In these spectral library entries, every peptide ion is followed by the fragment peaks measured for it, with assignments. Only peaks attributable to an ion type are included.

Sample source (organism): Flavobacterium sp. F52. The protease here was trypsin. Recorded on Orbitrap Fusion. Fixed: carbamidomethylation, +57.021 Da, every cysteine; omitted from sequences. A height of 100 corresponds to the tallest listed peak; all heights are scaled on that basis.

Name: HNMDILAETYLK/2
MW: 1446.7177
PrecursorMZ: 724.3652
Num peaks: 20
252.113 100 b2
342.200 26 internal DIL
361.121 36 internal NMD
365.143 37 b3-H2O
383.152 32 b3
423.261 36 y3
498.179 85 b4
504.736 36 b9-NH3++
513.240 48 b9++
524.303 39 y4
583.266 39 a5
585.762 58 b10-H2O++
611.260 53 b5
653.349 45 y5
715.354 84 precursor-H2O++
837.470 43 y7
924.428 38 b8
1025.471 26 b9
1065.578 35 y9
1196.631 48 y10
Estimated confidence: 99%

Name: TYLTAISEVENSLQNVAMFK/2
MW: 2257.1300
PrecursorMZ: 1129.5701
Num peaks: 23
378.200 16 b3
425.221 40 y3
496.255 60 y4
532.278 71 b5-H2O
550.283 57 b5
595.328 18 y5
635.375 19 a6
645.356 22 b6-H2O
663.364 100 b6
709.370 65 y6
750.399 16 b7
837.424 40 y7
861.432 27 b8-H2O
879.436 40 b8
881.427 11 y16-H2O++
931.967 16 y17-H2O++
950.504 13 y8
978.518 16 b9
1079.033 11 y19++
1107.550 12 b10
1120.567 31 precursor-H2O++
1151.580 20 y10
1280.626 10 y11
Estimated confidence: 99%